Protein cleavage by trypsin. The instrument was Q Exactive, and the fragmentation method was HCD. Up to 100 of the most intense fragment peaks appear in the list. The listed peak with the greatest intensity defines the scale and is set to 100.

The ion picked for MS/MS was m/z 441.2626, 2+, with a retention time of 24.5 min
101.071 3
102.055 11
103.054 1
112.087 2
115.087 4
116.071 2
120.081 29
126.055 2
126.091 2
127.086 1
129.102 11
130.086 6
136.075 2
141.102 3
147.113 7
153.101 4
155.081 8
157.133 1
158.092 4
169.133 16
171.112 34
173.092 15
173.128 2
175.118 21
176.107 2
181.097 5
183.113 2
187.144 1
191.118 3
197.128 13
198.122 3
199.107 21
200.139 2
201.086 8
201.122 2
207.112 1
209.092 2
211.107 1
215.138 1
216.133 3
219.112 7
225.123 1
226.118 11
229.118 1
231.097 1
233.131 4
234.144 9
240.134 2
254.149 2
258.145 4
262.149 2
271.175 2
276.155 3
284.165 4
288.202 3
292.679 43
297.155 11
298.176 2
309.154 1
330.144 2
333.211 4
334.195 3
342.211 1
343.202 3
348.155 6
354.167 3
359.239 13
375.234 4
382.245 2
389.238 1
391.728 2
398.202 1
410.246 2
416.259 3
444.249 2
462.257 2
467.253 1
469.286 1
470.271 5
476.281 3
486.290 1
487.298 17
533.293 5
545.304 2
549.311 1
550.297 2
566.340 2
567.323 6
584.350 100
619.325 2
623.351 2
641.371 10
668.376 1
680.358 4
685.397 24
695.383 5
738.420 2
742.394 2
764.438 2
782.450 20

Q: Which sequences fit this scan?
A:
  VPTPQAIR, probability 99%

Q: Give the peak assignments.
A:
mz,ion
101.07,immonium Q
112.09,immonium R-NH3
158.09,y1-NH3
169.13,a2
171.11,internal PT-CO
175.12,y1
181.10,internal PT-H2O
197.13,b2
198.12,internal PQ-CO
199.11,internal PT
226.12,internal PQ
271.18,y2-NH3
284.17,y5-NH3^2+
288.20,y2
292.68,y5^2+
297.16,internal PQA
298.18,b3
334.20,y6-H2O^2+
342.21,y3-NH3
343.20,y6^2+
359.24,y3
391.73,y7^2+
398.20,internal TPQA
469.29,y4-H2O
470.27,y4-NH3
487.30,y4
567.32,y5-NH3
584.35,y5
668.38,y6-NH3
685.40,y6
764.44,y7-H2O
782.45,y7

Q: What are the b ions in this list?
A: b2 and b3.

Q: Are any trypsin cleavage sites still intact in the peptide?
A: There are none.